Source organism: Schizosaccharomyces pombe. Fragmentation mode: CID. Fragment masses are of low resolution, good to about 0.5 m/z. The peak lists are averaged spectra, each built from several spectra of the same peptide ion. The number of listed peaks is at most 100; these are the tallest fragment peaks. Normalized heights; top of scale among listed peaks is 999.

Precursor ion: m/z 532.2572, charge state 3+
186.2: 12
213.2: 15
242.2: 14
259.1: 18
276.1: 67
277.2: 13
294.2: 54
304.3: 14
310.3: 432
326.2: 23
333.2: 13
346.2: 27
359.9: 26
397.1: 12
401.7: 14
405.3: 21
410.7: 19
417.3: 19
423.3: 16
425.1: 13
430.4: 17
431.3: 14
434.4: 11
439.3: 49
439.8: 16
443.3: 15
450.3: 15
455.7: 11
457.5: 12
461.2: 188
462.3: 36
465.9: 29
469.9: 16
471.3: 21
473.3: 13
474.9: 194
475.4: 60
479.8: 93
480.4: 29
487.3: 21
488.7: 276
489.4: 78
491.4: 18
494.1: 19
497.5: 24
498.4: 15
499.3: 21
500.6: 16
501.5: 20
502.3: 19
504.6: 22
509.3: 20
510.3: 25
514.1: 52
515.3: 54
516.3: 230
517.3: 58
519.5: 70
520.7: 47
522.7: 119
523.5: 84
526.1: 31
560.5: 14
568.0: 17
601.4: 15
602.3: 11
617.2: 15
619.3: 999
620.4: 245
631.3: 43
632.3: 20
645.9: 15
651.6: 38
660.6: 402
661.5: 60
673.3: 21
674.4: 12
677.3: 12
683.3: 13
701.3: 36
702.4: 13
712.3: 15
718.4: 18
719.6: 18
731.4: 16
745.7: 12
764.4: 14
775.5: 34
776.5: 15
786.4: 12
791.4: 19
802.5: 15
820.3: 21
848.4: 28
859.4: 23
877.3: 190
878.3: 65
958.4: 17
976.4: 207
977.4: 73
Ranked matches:
1. DC[Carbamidomethyl]GKPDFGVPVEFK, 0.99
Chemical formula: C72H107N17O22S
Theoretical neutral mass: 1593.7497 Da
Intensity explained: 62%
Cleavages seen: 8 of 13
Source protein: Putative hydro-lyase C5H10.01 (SPAC5H10.01, Q09674)
Protein positions: 244-257
Taxon: Schizosaccharomyces pombe
Assigned peaks:
- 276.1: b2
- 294.2: y2
- 310.3: y5^2
- 405.3: y3-H2O
- 439.3: b8^2
- 461.2: b4
- 462.3: b4 isotope
- 479.8: b9-H2O^2
- 488.7: b9^2
- 519.5: y9^2
- 619.3: y5
- 620.4: y5 isotope
- 660.6: y12^2
- 673.3: b6
- 674.4: b6 isotope
- 775.5: y7
- 776.5: y7 isotope
- 820.3: b7
- 859.4: b8-H2O
- 877.3: b8
- 878.3: b8 isotope
- 976.4: b9
- 977.4: b9 isotope